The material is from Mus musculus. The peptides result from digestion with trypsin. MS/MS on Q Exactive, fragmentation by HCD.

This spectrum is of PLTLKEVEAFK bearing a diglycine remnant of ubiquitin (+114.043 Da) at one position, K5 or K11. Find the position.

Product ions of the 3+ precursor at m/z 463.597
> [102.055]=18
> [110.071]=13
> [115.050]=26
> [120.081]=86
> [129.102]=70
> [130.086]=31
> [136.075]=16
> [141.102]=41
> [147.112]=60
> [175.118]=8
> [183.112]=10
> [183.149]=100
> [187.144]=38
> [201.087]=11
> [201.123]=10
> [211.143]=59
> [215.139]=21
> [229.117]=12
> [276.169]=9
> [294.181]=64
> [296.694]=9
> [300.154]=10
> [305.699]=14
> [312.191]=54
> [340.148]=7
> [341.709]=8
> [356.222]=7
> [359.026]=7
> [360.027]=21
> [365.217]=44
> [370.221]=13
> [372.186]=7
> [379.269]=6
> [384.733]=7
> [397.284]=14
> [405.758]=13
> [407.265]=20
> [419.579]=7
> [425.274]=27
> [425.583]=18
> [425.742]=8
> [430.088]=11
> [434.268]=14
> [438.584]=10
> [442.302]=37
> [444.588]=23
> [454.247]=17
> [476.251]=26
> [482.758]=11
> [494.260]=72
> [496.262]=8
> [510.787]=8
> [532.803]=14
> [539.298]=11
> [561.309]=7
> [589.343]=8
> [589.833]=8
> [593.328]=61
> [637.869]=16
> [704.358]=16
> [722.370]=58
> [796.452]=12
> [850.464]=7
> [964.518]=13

The modification lies on K5, hence PLTLK(gg)EVEAFK. Ion evidence (y1 at 147.112, y4 at 494.260 and y5 at 593.328) fits K5, not K11.

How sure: high, 99%
Identified fragments:
m/z 147.11: y1
m/z 294.18: y2
m/z 365.22: y3
m/z 183.11: y3^2+
m/z 494.26: y4
m/z 593.33: y5
m/z 722.37: y6
m/z 482.76: y7^2+
m/z 539.30: y8^2+
m/z 211.14: b2
m/z 312.19: b3
m/z 425.27: b4
m/z 796.45: b6
m/z 129.10: y1-H2O
m/z 130.09: y1-NH3
m/z 276.17: y2-H2O
m/z 476.25: y4-H2O
m/z 704.36: y6-H2O
m/z 407.27: b4-H2O
m/z 183.15: a2
m/z 187.14: internal LT-CO
m/z 201.09: internal EA
m/z 201.12: internal EV-CO
m/z 215.14: internal LT
m/z 229.12: internal EV
m/z 300.15: internal VEA
m/z 372.19: internal K(gg)E
m/z 102.06: E immonium
m/z 120.08: F immonium